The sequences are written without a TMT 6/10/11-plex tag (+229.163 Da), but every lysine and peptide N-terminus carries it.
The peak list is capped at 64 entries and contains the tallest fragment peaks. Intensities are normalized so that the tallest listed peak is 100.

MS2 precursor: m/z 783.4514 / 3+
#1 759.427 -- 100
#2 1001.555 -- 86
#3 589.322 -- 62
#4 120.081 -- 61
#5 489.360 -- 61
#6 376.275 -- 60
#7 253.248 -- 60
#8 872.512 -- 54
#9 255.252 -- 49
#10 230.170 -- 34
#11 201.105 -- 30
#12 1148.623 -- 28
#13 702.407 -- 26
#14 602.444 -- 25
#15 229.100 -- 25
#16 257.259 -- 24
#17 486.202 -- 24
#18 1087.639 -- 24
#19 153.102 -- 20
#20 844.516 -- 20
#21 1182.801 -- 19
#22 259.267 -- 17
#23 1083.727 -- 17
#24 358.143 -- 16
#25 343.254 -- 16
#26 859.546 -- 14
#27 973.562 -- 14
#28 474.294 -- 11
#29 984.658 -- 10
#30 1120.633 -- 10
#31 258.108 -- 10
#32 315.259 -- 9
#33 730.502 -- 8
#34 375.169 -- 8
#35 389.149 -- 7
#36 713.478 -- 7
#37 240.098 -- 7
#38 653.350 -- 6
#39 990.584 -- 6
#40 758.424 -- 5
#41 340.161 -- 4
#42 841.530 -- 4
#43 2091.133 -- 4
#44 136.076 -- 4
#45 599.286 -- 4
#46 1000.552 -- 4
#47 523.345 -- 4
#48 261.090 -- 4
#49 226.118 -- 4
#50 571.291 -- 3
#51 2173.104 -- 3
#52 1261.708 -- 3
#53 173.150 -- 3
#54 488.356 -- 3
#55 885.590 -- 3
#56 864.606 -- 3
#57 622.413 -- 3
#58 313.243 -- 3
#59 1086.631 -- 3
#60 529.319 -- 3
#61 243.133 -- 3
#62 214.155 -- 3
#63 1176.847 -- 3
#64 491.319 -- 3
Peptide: LMDLGLEFIPMEQIIK [confident]
Modified residues: only the fixed ones
Calculated mass: 2347.3301 Da
Share of listed intensity explained: 75%
Protein match: NAD-dependent epimerase/dehydratase domain-containing protein (KIW84_063590, A0A9D4W9Y0)
Organism: Pisum sativum
Order taken from the database: none
Peaks accounted for: 759.427 [b(5)], 1001.555 [b(7)], 589.322 [b(3)], 120.081 [imm(F)], 489.360 [y(2)], 376.275 [y(1)], 872.512 [b(6)], 230.170 [whole tag], 201.105 [internal PM-CO], 1148.623 [b(8)], 702.407 [b(4)], 602.444 [y(3)], 229.100 [internal PM], 486.202 [internal PMEQ], 1087.639 [y(7)], 844.516 [a(6)], 358.143 [internal PME], 343.254 [b(1)], 859.546 [y(5)], 973.562 [y(6)-NH3], 474.294 [b(2)], 1120.633 [a(8)], 258.108 [internal EQ], 315.259 [a(1)], 730.502 [y(4)], 389.149 [internal MEQ], 713.478 [y(4)-NH3], 240.098 [internal EQ-H2O], 990.584 [y(6)], 841.530 [y(5)-H2O], 599.286 [internal PMEQI], 261.090 [internal ME], 1261.708 [b(9)], 243.133 [internal LE]

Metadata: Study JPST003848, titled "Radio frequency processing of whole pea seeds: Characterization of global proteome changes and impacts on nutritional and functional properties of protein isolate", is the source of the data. The biological material was derived from Lathyrus oleraceus subsp. oleraceus. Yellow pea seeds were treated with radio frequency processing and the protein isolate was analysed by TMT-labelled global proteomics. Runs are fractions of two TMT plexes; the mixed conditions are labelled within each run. Conditions of this sample: material: seed protein isolate. Protease for the digest: trypsin. The peptides were measured on Q Exactive.